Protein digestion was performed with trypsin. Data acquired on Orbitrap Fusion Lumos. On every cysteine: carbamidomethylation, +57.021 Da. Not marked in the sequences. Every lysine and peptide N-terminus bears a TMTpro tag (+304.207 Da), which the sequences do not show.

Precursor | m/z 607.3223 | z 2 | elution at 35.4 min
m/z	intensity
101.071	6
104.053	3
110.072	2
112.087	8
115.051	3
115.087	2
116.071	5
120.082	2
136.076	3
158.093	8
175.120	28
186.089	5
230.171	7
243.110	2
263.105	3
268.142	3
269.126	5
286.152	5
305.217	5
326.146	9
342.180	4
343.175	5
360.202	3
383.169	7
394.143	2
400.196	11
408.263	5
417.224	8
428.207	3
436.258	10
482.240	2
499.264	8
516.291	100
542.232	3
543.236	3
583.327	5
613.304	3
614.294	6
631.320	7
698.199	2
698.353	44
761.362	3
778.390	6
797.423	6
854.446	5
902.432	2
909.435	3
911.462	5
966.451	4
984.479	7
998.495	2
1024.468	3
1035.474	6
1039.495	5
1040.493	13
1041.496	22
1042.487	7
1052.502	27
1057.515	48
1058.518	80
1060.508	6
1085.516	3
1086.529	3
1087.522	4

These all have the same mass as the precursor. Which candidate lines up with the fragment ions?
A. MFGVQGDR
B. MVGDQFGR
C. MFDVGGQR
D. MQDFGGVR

C - MFDVGGQR. Matches among the b and y ions: 5 for A, 3 for B, 12 for C and 3 for D.

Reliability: high
Labelled peaks: y5 = 516.291, b3 = 698.353, y1 = 175.120, y4-NH3 = 400.196, b1 = 436.258, y1-NH3 = 158.093, imm R-NH3 = 112.087, y4 = 417.224, y5-NH3 = 499.264, y6 = 631.320, y7 = 778.390, y6-NH3 = 614.294, imm Q = 101.071, b4 = 797.423, y3-NH3 = 343.175, tag ion = 305.217, b5 = 854.446, y2-NH3 = 286.152, b6 = 911.462, internal GQ = 186.089, a1 = 408.263, b2 = 583.327, internal VGGQ = 342.180, internal FD = 263.105, y7-NH3 = 761.362, imm M = 104.053, y6-H2O = 613.304, internal GG = 115.051, y3 = 360.202, internal GGQ = 243.110, imm F = 120.082